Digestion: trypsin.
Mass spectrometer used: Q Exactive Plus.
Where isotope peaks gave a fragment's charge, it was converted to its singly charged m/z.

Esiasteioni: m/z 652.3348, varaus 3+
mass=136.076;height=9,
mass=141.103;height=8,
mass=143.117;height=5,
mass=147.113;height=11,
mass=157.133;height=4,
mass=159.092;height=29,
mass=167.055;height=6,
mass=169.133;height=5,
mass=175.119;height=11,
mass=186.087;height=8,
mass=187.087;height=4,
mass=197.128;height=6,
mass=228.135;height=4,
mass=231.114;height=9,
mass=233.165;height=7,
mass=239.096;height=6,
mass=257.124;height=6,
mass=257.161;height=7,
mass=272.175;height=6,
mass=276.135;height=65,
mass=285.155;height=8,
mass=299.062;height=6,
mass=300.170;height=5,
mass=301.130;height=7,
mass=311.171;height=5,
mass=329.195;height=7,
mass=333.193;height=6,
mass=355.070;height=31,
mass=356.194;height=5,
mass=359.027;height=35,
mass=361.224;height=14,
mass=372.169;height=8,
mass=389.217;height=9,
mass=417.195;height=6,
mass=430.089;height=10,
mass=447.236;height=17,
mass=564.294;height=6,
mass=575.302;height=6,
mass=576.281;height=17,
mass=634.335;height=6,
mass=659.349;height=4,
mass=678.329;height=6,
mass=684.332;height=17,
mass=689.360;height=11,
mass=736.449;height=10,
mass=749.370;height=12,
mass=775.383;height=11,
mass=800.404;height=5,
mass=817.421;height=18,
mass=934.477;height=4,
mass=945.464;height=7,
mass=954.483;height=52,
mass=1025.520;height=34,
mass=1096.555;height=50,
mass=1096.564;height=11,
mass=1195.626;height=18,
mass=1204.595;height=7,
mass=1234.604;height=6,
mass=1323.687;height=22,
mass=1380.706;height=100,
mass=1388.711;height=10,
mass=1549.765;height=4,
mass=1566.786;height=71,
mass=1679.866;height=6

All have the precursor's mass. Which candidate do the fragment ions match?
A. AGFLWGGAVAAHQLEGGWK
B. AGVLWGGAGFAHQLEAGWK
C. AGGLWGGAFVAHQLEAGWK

A, namely AGFLWGGAVAAHQLEGGWK.

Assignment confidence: high, 99%
Peak identities: 147.113 [y1]; 159.092 [Imm-W]; 186.087 [int GGA]; 228.135 [int GAV]; 272.175 [int LW-CO]; 276.135 [b3]; 285.155 [int GGAV]; 300.170 [int LW]; 301.130 [int WGG]; 333.193 [y2]; 361.224 [a4]; 372.169 [int WGGA]; 389.217 [b4]; 447.236 [y4]; 575.302 [b5]; 576.281 [y5]; 689.360 [y6]; 775.383 [y15-NH3++]; 817.421 [y7]; 954.483 [y8]; 1025.520 [y9]; 1096.555 [y10]; 1195.626 [y11]; 1323.687 [y13]; 1380.706 [y14]; 1549.765 [y15-NH3]; 1566.786 [y15]; 1679.866 [y16]